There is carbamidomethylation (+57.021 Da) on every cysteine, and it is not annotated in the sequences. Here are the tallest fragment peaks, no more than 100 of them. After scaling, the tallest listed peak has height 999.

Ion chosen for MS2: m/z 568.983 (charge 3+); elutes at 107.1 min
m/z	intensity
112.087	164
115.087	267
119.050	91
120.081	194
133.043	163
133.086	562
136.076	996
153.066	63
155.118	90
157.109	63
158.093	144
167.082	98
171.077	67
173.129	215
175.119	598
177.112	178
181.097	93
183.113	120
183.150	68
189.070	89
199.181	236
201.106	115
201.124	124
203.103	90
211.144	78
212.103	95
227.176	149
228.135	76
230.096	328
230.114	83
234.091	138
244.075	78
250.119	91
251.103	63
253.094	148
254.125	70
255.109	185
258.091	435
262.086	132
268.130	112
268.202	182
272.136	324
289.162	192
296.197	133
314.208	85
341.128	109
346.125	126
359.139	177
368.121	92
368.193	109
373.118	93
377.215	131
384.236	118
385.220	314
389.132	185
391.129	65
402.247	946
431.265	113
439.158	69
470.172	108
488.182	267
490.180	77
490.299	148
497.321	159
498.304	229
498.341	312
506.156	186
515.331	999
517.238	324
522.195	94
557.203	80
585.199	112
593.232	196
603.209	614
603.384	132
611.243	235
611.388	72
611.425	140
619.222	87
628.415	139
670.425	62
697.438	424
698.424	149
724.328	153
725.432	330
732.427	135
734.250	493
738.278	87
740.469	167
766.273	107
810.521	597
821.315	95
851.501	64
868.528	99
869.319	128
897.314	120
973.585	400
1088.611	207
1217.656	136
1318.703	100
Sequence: DHDATAILQELPLLR
Probability correct: 0.90
Close rivals: nothing close
Mods: none | Monoisotopic mass: 1703.9206 Da | Intensity explained: 14% | Source protein: BPI fold-containing family B member 1 (Bpifb1, Q61114) | Position in protein: 46-60 | Species: Mus musculus | Precursor neutral mass: 1703.927 Da | Order not shown by the fragments: D1-H2, T5-A6, P12-L14
Identified fragments: {"175.12": "y1", "498.34": "y4", "611.24": "b6", "593.23": "b6-18", "740.47": "y6", "112.09": "Imm-R-17", "724.33": "b7", "253.09": "b2", "158.09": "y1-17", "611.43": "y5", "868.53": "y7", "522.20": "b5-18", "368.12": "b3", "439.16": "b4", "851.50": "y7-17", "157.11": "y1-18"}

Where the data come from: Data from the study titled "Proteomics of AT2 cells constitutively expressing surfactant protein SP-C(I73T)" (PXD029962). Sample organism: Mus musculus. The sample: strain: C57BL/6J; material: isolated lung alveolar type 2 cells; genotype: Sftpc I73T knock-in (I73T/CreERT). The protein sample was treated with trypsin for digestion. Setup: Q Exactive HF, HCD.